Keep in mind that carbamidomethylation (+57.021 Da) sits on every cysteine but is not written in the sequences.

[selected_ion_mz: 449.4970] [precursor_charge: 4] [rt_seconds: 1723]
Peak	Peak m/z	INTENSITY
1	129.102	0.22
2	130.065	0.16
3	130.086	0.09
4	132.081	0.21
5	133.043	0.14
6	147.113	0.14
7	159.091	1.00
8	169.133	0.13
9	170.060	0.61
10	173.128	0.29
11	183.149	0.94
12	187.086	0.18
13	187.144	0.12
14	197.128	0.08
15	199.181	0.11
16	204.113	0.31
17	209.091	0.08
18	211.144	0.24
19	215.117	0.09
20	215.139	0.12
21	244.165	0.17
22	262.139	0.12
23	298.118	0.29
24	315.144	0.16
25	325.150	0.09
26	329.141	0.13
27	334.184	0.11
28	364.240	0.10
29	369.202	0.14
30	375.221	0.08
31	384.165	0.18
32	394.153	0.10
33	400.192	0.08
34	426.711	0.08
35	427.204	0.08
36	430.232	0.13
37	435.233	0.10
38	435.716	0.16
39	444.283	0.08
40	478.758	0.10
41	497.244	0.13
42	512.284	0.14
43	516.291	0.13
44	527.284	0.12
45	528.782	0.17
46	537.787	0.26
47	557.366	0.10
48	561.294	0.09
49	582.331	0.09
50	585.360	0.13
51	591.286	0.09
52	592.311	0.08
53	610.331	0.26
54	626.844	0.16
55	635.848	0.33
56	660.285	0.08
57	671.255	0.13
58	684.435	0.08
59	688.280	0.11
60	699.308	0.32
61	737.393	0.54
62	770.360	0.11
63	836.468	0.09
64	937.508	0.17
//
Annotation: y1 +K = 147.113, y2 +D = 262.139, y3 +L = 375.221, y4 +H = 512.284, y6 +PQ = 737.393, y6(2+) = 369.202, y7 +V = 836.468, y8 +T = 937.508, y9(2+) +H = 537.787, y11(2+) +PV = 635.848, b2 +WQ = 315.144, y1-18 = 129.102, y1-17 = 130.086, y9-18(2+) = 528.782, y11-18(2+) = 626.844, b2-17 = 298.118, int(PVH) = 334.184, int(PVHT) = 435.233, int(PQHLD) = 591.286, imm W = 159.091
Peptide candidates:
1) WQPIPVHTVPQHLDK	99%
Modified residues: none; Formula: C84H127N23O21; Calculated monoisotopic mass: 1793.9577 Da; Error: +0.7 ppm; Bond coverage: 10 of 14; Protein match: acid phosphatase (NEZAVI_LOCUS8492, A0A9P0MQG2); Protein positions: 139-153; Species: Nezara viridula

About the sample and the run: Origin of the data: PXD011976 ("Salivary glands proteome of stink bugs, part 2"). The sample was obtained from Nezara viridula. The digesting enzyme was trypsin. The measurements were made on Q Exactive Plus.